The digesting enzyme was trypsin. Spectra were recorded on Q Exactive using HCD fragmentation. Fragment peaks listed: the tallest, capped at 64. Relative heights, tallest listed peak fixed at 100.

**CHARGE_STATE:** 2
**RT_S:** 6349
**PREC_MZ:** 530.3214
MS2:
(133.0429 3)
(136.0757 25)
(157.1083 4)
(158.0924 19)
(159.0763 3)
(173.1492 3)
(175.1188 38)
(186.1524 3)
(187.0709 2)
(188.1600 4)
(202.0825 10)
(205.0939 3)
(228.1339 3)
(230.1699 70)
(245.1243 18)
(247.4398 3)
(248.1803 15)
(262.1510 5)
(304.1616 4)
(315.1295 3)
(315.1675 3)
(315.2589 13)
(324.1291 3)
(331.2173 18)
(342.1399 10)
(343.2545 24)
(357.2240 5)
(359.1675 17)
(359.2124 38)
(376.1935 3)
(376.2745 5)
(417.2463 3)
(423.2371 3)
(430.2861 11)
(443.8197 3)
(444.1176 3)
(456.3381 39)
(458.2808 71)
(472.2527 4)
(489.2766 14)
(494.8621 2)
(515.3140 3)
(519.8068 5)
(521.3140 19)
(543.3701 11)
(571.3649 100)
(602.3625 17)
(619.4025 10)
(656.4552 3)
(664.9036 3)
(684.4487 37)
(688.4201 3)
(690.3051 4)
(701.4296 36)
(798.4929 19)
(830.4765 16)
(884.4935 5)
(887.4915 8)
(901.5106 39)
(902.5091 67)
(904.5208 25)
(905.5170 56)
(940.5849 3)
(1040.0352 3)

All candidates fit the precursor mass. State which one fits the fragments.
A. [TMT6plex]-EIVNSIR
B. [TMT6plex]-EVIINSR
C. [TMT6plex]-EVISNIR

B fits best. Ion matches (b and y): 5 for A, 11 for B and 7 for C.

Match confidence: secure, 99%
Fragment matches: y1-H2O at 157.1083, y1-NH3 at 158.0924, y1 at 175.1188, int(NS) at 202.0825, int(IN) at 228.1339, whole tag at 230.1699, y2-NH3 at 245.1243, y2 at 262.1510, int(INS) at 315.1675, a1 at 331.2173, y3-NH3 at 359.1675, b1 at 359.2124, y3 at 376.1935, a2 at 430.2861, b2 at 458.2808, y4-NH3 at 472.2527, y4 at 489.2766, precursor-H2O^2 at 521.3140, a3 at 543.3701, b3 at 571.3649, y5 at 602.3625, a4 at 656.4552, b4 at 684.4487, y6 at 701.4296, b5 at 798.4929